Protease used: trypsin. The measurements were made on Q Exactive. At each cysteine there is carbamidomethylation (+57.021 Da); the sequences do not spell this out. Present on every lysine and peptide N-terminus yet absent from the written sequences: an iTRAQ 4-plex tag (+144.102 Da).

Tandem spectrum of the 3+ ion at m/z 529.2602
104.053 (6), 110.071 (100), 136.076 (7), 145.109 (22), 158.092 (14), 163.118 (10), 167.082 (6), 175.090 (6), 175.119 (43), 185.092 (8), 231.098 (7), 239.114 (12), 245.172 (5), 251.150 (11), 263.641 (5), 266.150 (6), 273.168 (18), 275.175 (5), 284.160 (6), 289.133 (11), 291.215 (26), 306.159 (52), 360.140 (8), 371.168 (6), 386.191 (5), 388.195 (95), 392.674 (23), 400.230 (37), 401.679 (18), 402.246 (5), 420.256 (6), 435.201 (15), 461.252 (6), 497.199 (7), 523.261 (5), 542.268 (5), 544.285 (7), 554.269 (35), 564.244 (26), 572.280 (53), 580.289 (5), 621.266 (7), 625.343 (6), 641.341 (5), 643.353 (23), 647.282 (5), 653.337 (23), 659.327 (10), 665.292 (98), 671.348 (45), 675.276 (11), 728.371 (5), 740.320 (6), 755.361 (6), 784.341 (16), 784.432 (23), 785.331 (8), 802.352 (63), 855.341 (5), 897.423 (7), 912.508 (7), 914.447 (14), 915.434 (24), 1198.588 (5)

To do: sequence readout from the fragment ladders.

The uncharged mass of the precursor at m/z 529.2602 (3+) is 1584.759 Da.

The y series is read from the C-terminus and starts from water plus a proton (19.018):
y1 175.119: +156.101 = R
y2 306.159: +131.040 = M
y3 435.201: +129.042 = E
y4 564.244: +129.043 = E
y5 665.292: +101.048 = T
y6 802.352: +137.060 = H
y7 915.434: +113.082 = L/I
y ion 1198.588: +283.154 = a gap that this step does not resolve
What is left from the last y ion to MH+: 387.18 = a gap that fits D + Q, or E + N, after taking off the terminal +144.10 (order open)

b ions read from the N-terminal end; the starting point is a proton (1.007):
b1 273.168: +272.161 = Q with the terminal +144.10
b2 388.195: +115.027 = D
b4 572.280: +184.085 = a gap that fits P + S (order open)
b5 671.348: +99.068 = V
b6 784.432: +113.084 = L/I

These singly charged ions give only part of the sequence: QD{184.085}VLHTEEMR. Each L may be isoleucine.

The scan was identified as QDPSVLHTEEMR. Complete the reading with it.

PS weighs 184.085, for the gap of 184.085.
The whole peptide comes to 1584.769 Da, against 1584.759 measured.

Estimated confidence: probable, 90%
Peak labels:
* 104.053 = imm. M
* 110.071 = imm. H
* 145.109 = tag ion
* 158.092 = y1-NH3
* 167.082 = int(PS-H2O)
* 175.119 = y1
* 185.092 = int(PS)
* 231.098 = int(TE)
* 239.114 = int(HT)
* 245.172 = a1
* 251.150 = int(LH)
* 266.150 = int(PSV-H2O)
* 273.168 = b1
* 284.160 = int(PSV)
* 289.133 = y2-NH3
* 306.159 = y2
* 360.140 = int(TEE)
* 371.168 = b2-NH3
* 388.195 = b2
* 392.674 = y6-H2O 2+
* 401.679 = y6 2+
* 435.201 = y3
* 461.252 = b7 2+
* 497.199 = int(HTEE)
* 523.261 = precursor-H2O 3+
* 542.268 = y9-H2O 2+
* 544.285 = a4
* 554.269 = b4-H2O
* 564.244 = y4
* 572.280 = b4
* 643.353 = a5
* 647.282 = y5-H2O
* 653.337 = b5-H2O
* 665.292 = y5
* 671.348 = b5
* 784.341 = y6-H2O
* 784.432 = b6
* 785.331 = y6-NH3
* 802.352 = y6
* 897.423 = y7-H2O
* 915.434 = y7
* 1198.588 = y10